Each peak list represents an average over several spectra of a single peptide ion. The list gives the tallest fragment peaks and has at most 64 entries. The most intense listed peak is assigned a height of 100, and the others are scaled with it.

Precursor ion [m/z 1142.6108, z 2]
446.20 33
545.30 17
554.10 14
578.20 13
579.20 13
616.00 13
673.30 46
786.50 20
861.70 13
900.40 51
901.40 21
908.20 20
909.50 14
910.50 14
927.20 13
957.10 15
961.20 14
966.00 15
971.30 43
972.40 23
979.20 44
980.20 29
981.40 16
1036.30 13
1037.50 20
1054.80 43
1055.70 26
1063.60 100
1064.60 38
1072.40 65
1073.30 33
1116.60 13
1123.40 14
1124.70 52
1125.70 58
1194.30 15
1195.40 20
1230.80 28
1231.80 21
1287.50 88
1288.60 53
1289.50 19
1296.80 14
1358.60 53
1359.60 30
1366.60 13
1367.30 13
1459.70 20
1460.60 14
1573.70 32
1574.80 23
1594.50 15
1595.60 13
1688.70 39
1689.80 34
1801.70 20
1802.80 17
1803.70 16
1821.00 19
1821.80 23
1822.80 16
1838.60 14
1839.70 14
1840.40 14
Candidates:
#1 GTPVQIDNTAGSATANLGAVSLVK | 99%
Intensity explained: 60%
Bond coverage: 15 of 23
From protein: Flagellin (fliC, P04949)
Location: 283-306
Organism: Escherichia coli
Residues whose order the peaks leave open: G1-T2, P3-Q5, S12-A13, G18-A19, S21-K24
Matched peaks: 1063.60 (y22++), 1287.50 (y14+), 1072.40 (y11+), 1288.60 (y14+ M+1), 1358.60 (y15+), 900.40 (y9+), 673.30 (y7+), 971.30 (y10+), 1688.70 (y18+), 1689.80 (y18+ M+1), 446.20 (y4+), 1073.30 (y11+ M+1), 1573.70 (y17+), 1359.60 (y15+ M+1), 1574.80 (y17+ M+1), 1821.80 (b20-NH3+), 972.40 (y10+ M+1), 901.40 (y9+ M+1), 1195.40 (b13-NH3+), 1459.70 (y16+), 1801.70 (y19+), 786.50 (y8+), 545.30 (y5+), 1802.80 (y19+ M+1), 1822.80 (b20-NH3+ M+1), 1460.60 (y16+ M+1), 1123.40 (b12-H2O+), 579.20 (b6-NH3+), 578.20 (b6-H2O+), 1366.60 (b15-H2O+), 1036.30 (b11-H2O+), 616.00 (y13++)

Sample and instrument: The sample comes from Escherichia coli. Fragmentation type: CID. Fragment masses are of low resolution, good to about 0.5 m/z.